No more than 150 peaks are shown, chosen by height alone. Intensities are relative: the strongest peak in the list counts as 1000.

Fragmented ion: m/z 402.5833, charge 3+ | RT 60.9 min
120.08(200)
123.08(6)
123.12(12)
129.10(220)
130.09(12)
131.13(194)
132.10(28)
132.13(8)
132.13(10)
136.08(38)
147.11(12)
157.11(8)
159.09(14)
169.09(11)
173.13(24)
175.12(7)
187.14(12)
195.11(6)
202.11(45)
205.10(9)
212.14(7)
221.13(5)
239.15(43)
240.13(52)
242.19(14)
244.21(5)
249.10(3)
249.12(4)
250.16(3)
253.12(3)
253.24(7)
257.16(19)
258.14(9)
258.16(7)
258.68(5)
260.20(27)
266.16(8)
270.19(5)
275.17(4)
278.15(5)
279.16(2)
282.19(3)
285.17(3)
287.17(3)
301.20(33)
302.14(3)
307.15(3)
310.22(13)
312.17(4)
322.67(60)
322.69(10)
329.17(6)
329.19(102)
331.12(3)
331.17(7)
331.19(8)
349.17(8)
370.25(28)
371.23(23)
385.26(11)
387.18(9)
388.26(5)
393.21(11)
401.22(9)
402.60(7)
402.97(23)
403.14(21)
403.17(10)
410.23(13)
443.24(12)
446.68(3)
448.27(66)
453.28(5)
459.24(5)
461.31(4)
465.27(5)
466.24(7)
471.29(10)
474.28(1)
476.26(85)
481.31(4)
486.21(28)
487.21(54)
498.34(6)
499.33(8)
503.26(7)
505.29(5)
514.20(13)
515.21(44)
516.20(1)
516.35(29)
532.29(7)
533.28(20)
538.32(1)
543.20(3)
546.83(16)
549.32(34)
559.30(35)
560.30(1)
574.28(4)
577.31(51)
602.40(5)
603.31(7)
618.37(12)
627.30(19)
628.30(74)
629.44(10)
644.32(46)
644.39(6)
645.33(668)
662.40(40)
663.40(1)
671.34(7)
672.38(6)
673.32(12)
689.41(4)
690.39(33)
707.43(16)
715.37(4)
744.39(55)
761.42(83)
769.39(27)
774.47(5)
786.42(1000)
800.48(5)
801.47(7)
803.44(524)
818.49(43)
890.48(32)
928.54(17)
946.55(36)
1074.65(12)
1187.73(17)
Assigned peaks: {"132.10": "y1", "260.20": "y2", "388.26": "y3", "516.35": "y4", "258.68": "y4(2+)", "629.44": "y5", "258.16": "b2", "329.19": "b3", "476.26": "b4", "577.31": "b5", "690.39": "b6", "818.49": "b7", "946.55": "b8", "1074.65": "b9", "242.19": "y2-H2O", "370.25": "y3-H2O", "371.23": "y3-NH3", "498.34": "y4-H2O", "499.33": "y4-NH3", "250.16": "y4-NH3(2+)", "312.17": "b3-NH3", "459.24": "b4-NH3", "559.30": "b5-H2O", "672.38": "b6-H2O", "800.48": "b7-H2O", "801.47": "b7-NH3", "928.54": "b8-H2O", "301.20": "a3", "448.27": "a4", "549.32": "a5", "662.40": "a6", "120.08": "Imm-F", "560.30": "b5-H2O M+1", "663.40": "a6 M+1"}
Ranking:
1. RTAFTLKQKL, 0.99
Theoretical neutral mass: 1204.7292 Da
Intensity explained: 20%
Bond coverage: 8 of 9
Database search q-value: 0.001
Order not shown by the fragments: R1-T2

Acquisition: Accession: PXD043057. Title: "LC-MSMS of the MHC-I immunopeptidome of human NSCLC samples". Sample organism: Homo sapiens. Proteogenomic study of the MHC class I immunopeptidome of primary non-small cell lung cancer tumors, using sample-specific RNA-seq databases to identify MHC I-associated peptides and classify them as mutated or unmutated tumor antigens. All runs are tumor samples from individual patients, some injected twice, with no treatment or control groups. Conditions of this sample: material: lung tumor tissue; clinical group: non-small cell lung carcinoma; extract: MHC class I immunoprecipitation (W6/32), eluted peptides. The spectra come from peptides that were not subjected to protease digestion. Analysis was carried out on orbitrap.